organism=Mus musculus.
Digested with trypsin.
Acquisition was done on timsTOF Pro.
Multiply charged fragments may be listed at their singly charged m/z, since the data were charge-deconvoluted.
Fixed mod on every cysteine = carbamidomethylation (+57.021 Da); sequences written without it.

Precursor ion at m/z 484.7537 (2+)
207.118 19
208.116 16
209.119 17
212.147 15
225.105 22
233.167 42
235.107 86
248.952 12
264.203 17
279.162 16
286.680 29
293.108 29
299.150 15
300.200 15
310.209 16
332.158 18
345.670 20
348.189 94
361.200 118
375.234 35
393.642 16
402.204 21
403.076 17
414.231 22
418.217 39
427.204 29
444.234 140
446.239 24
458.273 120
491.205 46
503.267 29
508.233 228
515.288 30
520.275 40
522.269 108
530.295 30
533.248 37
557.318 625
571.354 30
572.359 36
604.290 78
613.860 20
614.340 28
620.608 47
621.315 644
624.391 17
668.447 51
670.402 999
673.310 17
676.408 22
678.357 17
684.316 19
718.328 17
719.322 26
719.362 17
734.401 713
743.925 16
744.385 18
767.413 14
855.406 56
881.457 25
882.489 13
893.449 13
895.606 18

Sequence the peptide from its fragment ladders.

Precursor neutral mass is 967.493 Da (m/z 484.7537, charge state 2+).

y series from the C-terminal end, starting value H2O + H+ (19.018):
y2 361.200: +342.182 = a gap, perhaps R + W
y3 508.233: +147.033 = M(+15.99)
y4 621.315: +113.082 = L/I
y5 734.401: +113.086 = L/I
y6 881.457: +147.056 = F
Mass difference, last y ion to MH+: 87.04 = S

Beginning at a proton (1.007), read the b ions from the N-terminus:
b2 235.107: +234.100 = a gap, perhaps A + Y, or F + S, or H + P
b3 348.189: +113.082 = L/I

The steps fix SFLLM[Oxidation]<gap 342.182>, where a mass stands for residues that they leave open. Mass does not tell L from I, so L stands for either.

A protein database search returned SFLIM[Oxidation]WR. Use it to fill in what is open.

342.182: WR, 342.180 by calculation
Its calculated mass is 967.495 Da, and the precursor gives 967.493.

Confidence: 0.99
Fragment annotation: 670.402 y5-CH4SO | 734.401 y5 | 621.315 y4 | 557.318 y4-CH4SO | 508.233 y3 | 444.234 y3-CH4SO | 361.200 y2 | 348.189 b3 | 235.107 b2 | 604.290 y4-NH3 | 491.205 y3-NH3 | 881.457 y6